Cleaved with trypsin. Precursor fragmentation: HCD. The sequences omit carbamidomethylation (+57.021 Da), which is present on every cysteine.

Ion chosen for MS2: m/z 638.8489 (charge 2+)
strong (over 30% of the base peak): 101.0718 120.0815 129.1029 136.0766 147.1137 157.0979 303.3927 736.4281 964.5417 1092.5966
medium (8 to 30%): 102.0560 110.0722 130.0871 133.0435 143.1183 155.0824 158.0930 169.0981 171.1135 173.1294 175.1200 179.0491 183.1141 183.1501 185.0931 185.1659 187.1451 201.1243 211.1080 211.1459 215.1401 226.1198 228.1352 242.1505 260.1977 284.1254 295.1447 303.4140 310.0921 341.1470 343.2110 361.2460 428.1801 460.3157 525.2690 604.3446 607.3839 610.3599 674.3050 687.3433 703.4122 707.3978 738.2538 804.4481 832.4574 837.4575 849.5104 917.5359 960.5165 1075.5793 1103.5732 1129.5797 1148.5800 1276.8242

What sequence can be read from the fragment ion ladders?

The uncharged mass of the precursor at m/z 638.8489 (2+) is 1275.683 Da.

From a start of water plus a proton (19.018), the y ions read from the C-terminal end:
y1 147.1137: +128.0959 = K
y2 260.1977: +113.0840 = L/I
y3 361.2460: +101.0483 = T
y4 460.3157: +99.0697 = V
y5 607.3839: +147.0682 = F
y6 736.4281: +129.0442 = E
y7 849.5104: +113.0823 = L/I
y8 964.5417: +115.0313 = D
y9 1092.5966: +128.0549 = Q
From the final y ion to the whole peptide (MH+): 184.09 = a gap that may be P + S (this step gives no order)

We read the b series from the N-terminus, starting from a proton (1.007):
b2 185.0931: +184.0858 = a gap that may be P + S (this step gives no order)
b4 428.1801: +243.0870 = a gap that may be D + Q, or E + N, or G + W (this step gives no order)

Sequence with mass gaps: {184.0858}QDLEFVTLK. L = Leu or Ile.

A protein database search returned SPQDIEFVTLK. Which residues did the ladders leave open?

- SP: calculated 184.085, observed 184.0858
The whole peptide comes to 1275.671 Da, against 1275.683 measured.

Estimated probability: 0.99
Ions assigned: 129.1029 -> y1-H2O, 120.0815 -> F immonium, 157.0979 -> a2, 964.5417 -> y8, 101.0718 -> Q immonium, 147.1137 -> y1, 1092.5966 -> y9, 736.4281 -> y6, 130.0871 -> y1-NH3, 361.2460 -> y3, 185.0931 -> b2, 607.3839 -> y5, 341.1470 -> int PQD, 428.1801 -> b4, 260.1977 -> y2, 102.0560 -> E immonium, 1075.5793 -> y9-NH3, 849.5104 -> y7, 460.3157 -> y4, 295.1447 -> b3-H2O